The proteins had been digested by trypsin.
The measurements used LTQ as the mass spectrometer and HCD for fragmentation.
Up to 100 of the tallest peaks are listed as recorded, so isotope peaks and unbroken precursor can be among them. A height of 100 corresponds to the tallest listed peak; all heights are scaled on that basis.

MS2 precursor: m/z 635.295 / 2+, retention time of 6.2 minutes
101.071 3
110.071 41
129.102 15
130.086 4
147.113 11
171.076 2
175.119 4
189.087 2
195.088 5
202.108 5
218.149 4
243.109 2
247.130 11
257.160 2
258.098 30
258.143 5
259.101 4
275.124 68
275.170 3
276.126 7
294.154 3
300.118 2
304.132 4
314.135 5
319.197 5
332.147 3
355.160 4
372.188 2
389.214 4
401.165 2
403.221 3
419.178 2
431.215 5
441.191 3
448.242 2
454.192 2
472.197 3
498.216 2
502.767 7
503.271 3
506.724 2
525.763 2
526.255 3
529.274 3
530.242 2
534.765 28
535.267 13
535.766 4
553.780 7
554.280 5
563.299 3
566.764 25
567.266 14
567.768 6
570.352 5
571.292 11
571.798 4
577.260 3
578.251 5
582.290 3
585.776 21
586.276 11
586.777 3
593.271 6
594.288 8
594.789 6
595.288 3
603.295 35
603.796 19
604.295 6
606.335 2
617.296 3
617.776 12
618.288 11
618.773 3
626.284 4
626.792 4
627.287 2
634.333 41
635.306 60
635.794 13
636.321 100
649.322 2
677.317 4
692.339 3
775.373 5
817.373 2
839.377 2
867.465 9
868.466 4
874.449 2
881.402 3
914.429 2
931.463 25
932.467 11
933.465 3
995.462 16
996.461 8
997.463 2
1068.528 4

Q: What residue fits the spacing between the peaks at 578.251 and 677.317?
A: The peaks are 99.066 apart, matching valine (V) with residue mass 99.068.

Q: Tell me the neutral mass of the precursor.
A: First m/z − 1.00728, then × 2: 1268.575 Da.

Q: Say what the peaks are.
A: 147.113 is y1 +K; 275.170 is y2 +Q; 389.214 is y3 +N; 593.271 is y5 +GM[Oxidation]; 692.339 is y6 +V; 839.377 is y7 +M[Oxidation]; 995.462 is y9 +GV; 566.764 is y10^2+ +H; 275.124 is b2 +HH; 332.147 is b3 +G; 431.215 is b4 +V; 578.251 is b5 +M[Oxidation]; 677.317 is b6 +V; 441.191 is b8^2+ +GM[Oxidation]; 498.216 is b9^2+ +N; 129.102 is y1-H2O; 130.086 is y1-NH3; 257.160 is y2-H2O; 258.143 is y2-NH3; 372.188 is y3-NH3; 529.274 is y5-CH4SO; 775.373 is y7-CH4SO; 874.449 is y8-CH4SO; 931.463 is y9-CH4SO; 1068.528 is y10-CH4SO; 534.765 is y10-CH4SO^2+; 314.135 is b3-H2O; 817.373 is b8-CH4SO; 247.130 is a2; 403.221 is a4; 649.322 is a6; 603.295 is prec-CH4SO^2+; 626.284 is prec-H2O^2+; 294.154 is HGV internal; 304.132 is GVM[Oxidation] internal; 101.071 is imm(Q); 110.071 is imm(H); 276.126 is b2 isotope; 535.267 is y10-CH4SO^2+ isotope; 535.766 is y10-CH4SO^2+ 2nd isotope; 567.266 is y10^2+ isotope; 567.768 is y10^2+ 2nd isotope; 603.796 is prec-CH4SO^2+ isotope; 604.295 is prec-CH4SO^2+ 2nd isotope; 626.792 is prec-H2O^2+ isotope; 627.287 is prec-H2O^2+ 2nd isotope; 932.467 is y9-CH4SO isotope; 933.465 is y9-CH4SO 2nd isotope; 996.461 is y9 isotope; 997.463 is y9 2nd isotope

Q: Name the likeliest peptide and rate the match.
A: HHGVM[Oxidation]VGM[Oxidation]NQK
Est. probability: 0.99
Also possible: n/a

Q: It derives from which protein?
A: Actin-8 (ACT8, Q96293), residues 42 to 52; number of other genes with the same peptide: 4.

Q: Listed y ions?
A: y1, y2, y3, y5, y6, y7, y9 and y10.

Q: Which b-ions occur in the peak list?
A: b2, b3, b4, b5, b6, b8 and b9.